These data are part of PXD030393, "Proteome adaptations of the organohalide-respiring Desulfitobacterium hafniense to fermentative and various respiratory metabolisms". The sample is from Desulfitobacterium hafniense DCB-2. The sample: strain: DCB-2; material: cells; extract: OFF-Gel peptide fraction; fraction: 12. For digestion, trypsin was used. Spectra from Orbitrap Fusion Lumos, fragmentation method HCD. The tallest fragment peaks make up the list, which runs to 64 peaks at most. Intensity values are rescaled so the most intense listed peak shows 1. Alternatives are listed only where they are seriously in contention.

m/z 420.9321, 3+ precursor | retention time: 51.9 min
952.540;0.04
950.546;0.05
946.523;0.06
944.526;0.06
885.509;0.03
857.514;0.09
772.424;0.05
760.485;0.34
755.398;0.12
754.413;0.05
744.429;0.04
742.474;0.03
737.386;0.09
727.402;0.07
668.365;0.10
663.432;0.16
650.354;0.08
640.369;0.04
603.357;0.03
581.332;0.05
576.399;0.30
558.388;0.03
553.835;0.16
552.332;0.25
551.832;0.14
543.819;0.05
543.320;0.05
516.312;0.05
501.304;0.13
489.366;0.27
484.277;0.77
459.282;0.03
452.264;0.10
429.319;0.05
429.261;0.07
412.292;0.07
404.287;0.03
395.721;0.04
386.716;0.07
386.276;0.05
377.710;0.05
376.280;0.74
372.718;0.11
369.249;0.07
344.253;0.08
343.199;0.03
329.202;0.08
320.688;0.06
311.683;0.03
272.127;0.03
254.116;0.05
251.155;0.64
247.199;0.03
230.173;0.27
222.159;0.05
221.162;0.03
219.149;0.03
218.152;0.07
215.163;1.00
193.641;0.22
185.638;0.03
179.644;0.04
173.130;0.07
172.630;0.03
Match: [TMT6plex]-RDPSSIK[TMT6plex] 0.99
Mods: a TMT 6/10/11-plex tag on the N-terminus and a TMT 6/10/11-plex tag on K7
Theoretical neutral mass: 1259.7603 Da
Matched intensity: 58%
Source protein: Meso-diaminopimelate D-dehydrogenase (Dhaf_0187, B8FZH2)
Species: Desulfitobacterium hafniense
Observed mass: 1259.774 Da
Order taken from the database: none
Marked peaks:
952.540;0.04 none
950.546;0.05 none
946.523;0.06 none
944.526;0.06 none
885.509;0.03 b6
857.514;0.09 a6
772.424;0.05 b5
760.485;0.34 y5
755.398;0.12 b5-NH3
754.413;0.05 b5-H2O
744.429;0.04 a5
742.474;0.03 y5-H2O
737.386;0.09 none
727.402;0.07 none
668.365;0.10 b4-NH3
663.432;0.16 y4
650.354;0.08 none
640.369;0.04 none
603.357;0.03 none
581.332;0.05 b3-NH3
576.399;0.30 y3
558.388;0.03 y3-H2O
553.835;0.16 none
552.332;0.25 none
551.832;0.14 none
543.819;0.05 none
543.320;0.05 none
516.312;0.05 none
501.304;0.13 b2
489.366;0.27 y2
484.277;0.77 b2-NH3
459.282;0.03 none
452.264;0.10 none
429.319;0.05 none
429.261;0.07 none
412.292;0.07 none
404.287;0.03 none
395.721;0.04 none
386.716;0.07 b5²⁺
386.276;0.05 b1
377.710;0.05 b5-H2O²⁺
376.280;0.74 y1
372.718;0.11 none
369.249;0.07 none
344.253;0.08 none
343.199;0.03 b4²⁺
329.202;0.08 none
320.688;0.06 none
311.683;0.03 none
272.127;0.03 PSS internal
254.116;0.05 PSS-H2O internal
251.155;0.64 b2²⁺
247.199;0.03 none
230.173;0.27 whole tag
222.159;0.05 none
221.162;0.03 none
219.149;0.03 none
218.152;0.07 none
215.163;1.00 none
193.641;0.22 b1²⁺
185.638;0.03 none
179.644;0.04 none
173.130;0.07 none
172.630;0.03 none